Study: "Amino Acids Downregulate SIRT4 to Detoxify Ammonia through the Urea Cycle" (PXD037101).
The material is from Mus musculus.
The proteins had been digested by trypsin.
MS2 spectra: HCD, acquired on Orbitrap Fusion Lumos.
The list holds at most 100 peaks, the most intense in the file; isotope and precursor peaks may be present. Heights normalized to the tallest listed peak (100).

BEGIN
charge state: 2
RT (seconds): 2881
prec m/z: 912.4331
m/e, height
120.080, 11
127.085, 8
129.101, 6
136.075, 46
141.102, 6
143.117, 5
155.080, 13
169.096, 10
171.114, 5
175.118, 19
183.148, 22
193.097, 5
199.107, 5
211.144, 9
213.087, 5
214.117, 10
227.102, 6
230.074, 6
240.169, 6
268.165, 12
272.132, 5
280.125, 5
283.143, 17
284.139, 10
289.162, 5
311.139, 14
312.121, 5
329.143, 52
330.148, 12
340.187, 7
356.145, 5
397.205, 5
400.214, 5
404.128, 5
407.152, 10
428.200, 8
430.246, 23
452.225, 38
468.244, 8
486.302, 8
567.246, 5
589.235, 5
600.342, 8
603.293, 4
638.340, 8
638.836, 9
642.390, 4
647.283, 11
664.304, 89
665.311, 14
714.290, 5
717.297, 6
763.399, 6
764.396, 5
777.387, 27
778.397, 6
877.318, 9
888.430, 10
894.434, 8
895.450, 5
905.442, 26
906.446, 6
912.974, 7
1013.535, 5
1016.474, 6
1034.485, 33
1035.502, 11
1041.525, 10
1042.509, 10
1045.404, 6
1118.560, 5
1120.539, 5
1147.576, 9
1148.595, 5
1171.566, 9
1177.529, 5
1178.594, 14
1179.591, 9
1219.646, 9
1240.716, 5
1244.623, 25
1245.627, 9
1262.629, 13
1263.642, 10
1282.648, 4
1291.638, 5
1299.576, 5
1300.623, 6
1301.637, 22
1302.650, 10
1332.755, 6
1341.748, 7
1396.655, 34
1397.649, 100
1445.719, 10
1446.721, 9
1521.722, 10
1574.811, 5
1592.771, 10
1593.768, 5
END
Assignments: 120.080 [immonium F] | 136.075 [immonium Y] | 175.118 [y1] | 214.117 [b2] | 311.139 [b3-H2O] | 312.121 [b3-NH3] | 329.143 [b3] | 330.148 [b3 isotope] | 356.145 [internal PEE] | 486.302 [y4] | 600.342 [y5] | 763.399 [y6] | 764.396 [y6 isotope] | 894.434 [y7] | 1041.525 [y8] | 1299.576 [y10] | 1396.655 [y11] | 1592.771 [y13-H2O] | 1593.768 [y13-H2O isotope]
Match: VNDVPEEFMYNPLTR (prob. 99%)
PTMs: none
Formula: C81H122N20O26S
Precursor mass error: -2.4 ppm
Intensity explained: 22%
Bonds covered: 10 of 14
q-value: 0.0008
Species: Mus musculus
Stretches of unproven order: V1-N2, P12-T14